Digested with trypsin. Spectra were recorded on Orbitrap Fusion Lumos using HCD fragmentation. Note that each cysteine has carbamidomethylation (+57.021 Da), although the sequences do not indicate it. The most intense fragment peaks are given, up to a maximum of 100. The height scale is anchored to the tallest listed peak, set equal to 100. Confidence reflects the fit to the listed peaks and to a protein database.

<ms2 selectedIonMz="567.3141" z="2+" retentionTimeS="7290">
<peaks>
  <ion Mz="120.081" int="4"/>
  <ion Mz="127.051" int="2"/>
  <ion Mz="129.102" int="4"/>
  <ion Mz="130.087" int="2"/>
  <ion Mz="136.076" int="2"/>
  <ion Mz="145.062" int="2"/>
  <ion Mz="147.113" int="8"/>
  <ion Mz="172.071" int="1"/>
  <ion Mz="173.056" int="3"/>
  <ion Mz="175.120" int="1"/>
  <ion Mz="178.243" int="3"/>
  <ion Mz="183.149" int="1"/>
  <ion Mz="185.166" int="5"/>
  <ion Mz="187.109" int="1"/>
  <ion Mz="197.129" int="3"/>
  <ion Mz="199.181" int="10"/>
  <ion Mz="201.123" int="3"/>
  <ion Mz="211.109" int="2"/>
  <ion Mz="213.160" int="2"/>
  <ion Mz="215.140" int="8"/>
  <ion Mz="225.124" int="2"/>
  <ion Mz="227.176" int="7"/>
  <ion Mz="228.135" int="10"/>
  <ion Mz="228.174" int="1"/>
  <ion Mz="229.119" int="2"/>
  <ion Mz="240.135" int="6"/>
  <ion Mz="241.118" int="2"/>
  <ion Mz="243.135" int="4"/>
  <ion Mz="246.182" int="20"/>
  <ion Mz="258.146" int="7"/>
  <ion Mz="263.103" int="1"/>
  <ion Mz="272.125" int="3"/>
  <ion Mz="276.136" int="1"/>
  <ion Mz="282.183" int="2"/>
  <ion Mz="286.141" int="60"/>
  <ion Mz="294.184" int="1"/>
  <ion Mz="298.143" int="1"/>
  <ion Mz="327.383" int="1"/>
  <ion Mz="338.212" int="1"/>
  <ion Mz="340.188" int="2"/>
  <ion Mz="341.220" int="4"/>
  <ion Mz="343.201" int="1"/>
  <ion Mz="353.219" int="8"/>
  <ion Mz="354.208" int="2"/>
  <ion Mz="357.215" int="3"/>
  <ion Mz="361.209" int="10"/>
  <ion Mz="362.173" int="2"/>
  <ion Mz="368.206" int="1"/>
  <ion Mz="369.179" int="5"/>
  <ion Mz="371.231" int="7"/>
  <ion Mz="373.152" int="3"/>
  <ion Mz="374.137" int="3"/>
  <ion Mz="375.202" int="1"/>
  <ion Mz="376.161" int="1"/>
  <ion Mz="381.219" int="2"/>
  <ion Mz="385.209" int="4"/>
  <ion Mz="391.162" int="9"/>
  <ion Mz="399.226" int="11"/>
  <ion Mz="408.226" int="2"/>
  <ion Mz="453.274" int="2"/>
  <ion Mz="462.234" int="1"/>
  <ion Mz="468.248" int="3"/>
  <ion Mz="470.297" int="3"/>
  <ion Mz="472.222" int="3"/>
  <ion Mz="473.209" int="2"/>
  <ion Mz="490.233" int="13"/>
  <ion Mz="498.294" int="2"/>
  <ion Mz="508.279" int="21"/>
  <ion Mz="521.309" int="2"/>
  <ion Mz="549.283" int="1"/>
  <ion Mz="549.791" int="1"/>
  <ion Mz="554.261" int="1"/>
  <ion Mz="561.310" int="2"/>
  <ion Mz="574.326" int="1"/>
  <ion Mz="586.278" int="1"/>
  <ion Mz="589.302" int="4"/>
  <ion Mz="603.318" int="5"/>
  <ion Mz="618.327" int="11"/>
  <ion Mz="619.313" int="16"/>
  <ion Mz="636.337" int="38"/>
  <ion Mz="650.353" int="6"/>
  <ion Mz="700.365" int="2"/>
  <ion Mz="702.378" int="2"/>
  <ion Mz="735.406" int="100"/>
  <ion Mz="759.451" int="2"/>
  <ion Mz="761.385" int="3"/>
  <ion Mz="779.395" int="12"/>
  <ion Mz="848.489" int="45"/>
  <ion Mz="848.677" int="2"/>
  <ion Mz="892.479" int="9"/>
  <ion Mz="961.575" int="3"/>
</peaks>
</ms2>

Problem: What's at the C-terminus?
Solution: Residue: lysine (K).

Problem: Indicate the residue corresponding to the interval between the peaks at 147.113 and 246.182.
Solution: The residue mass of valine (V) is 99.068, which matches the gap of 99.069.

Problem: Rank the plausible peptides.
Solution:
  GDLLVQFDVK (prob. 99%)

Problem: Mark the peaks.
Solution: 120.081 Imm-F; 129.102 y1-H2O; 130.087 y1-NH3; 145.062 a2; 147.113 y1; 173.056 b2; 185.166 LV-CO internal; 199.181 LL-CO internal; 201.123 DL-CO internal; 213.160 LV internal; 227.176 LL internal; 228.135 VQ internal; 229.119 DL internal; 246.182 y2; 258.146 a3; 263.103 FD internal; 276.136 QF internal; 286.141 b3; 341.220 LVQ internal; 343.201 y3-H2O; 361.209 y3; 362.173 FDV internal; 368.206 y6++; 371.231 a4; 375.202 VQF internal; 381.219 b4-H2O; 391.162 QFD internal; 399.226 b4; 470.297 a5; 490.233 VQFD internal; 498.294 b5; 508.279 y4; 618.327 y5-H2O; 619.313 y5-NH3; 636.337 y5; 735.406 y6; 848.489 y7; 961.575 y8
Looks chimeric with: ELLEELNFK (2+, m/z 567.81): 243.135 b2; 294.184 y2; 408.226 y3; 521.309 y4; 650.353 y5; 779.395 y6; 892.479 y7